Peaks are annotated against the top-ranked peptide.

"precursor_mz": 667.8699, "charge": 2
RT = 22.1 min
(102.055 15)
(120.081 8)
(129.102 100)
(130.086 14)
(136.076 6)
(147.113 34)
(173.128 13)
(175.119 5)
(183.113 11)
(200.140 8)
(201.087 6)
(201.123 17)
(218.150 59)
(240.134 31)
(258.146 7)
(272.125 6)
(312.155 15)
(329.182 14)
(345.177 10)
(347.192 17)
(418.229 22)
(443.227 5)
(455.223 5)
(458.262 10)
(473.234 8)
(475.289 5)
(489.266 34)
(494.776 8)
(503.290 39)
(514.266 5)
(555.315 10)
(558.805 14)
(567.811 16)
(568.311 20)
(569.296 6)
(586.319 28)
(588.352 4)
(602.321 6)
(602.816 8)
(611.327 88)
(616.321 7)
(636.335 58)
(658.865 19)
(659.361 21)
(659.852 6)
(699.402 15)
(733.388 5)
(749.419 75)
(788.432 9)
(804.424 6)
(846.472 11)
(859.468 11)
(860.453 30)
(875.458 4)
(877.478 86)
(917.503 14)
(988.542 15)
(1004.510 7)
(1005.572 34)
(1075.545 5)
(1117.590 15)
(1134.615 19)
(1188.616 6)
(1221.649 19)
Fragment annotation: y1 +K at 147.113, y2 +A at 218.150, y3 +E at 347.192, y4 +A at 418.229, y5 +A at 489.266, y6 +F at 636.335, y7 +L at 749.419, y8 +Q at 877.478, y9 +K at 1005.572, y9^2+ at 503.290, y10 +E at 1134.615, y10^2+ at 567.811, y11 +S at 1221.649, y11^2+ at 611.327, b2 +IS at 201.123, b4 +EK at 458.262, b5 +Q at 586.319, b6 +L at 699.402, b7 +F at 846.472, b8 +A at 917.503, b9 +A at 988.542, b9^2+ at 494.776, b10 +E at 1117.590, b11 +A at 1188.616, y1-H2O at 129.102, y1-NH3 at 130.086, y2-H2O at 200.140, y3-H2O at 329.182, y8-H2O at 859.468, y8-NH3 at 860.453, y10-H2O^2+ at 558.805, y11-H2O^2+ at 602.321, y11-NH3^2+ at 602.816, b2-H2O at 183.113, b3-H2O at 312.155, b5-H2O at 568.311, b5-NH3 at 569.296, a2 at 173.128, p-H2O^2+ at 658.865, p-NH3^2+ at 659.361, internal AE at 201.087, internal EK-H2O at 240.134, internal EK at 258.146, internal AAE at 272.125, internal SEK at 345.177, internal SEKQ at 473.234, immonium E at 102.055, immonium F at 120.081
Putative peptide: ISEKQLFAAEAK
Assignment confidence: 0.99
Elemental formula: C60H99N15O19; Monoisotopic mass: 1333.7242 Da; Bonds covered: 11 of 11; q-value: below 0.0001; Source protein: Verru_Chthon cassette protein A (Amuc_0172, B2ULX2); Location: 47-58; Neutral mass: 1333.725 Da

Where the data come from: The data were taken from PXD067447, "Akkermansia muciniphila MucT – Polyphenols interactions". The sample originates from Akkermansia muciniphila ATCC BAA-835. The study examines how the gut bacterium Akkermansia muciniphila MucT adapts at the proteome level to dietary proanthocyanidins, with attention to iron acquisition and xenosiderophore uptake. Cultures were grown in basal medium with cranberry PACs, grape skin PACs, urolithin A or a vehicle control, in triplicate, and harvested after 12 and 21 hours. Sample conditions: strain: MucT (ATCC BAA-835); material: cells; medium: basal medium; treatment: vehicle control; time: 21 h. Cleaved with trypsin. Which instrument and fragmentation? Orbitrap Exploris 480 and HCD.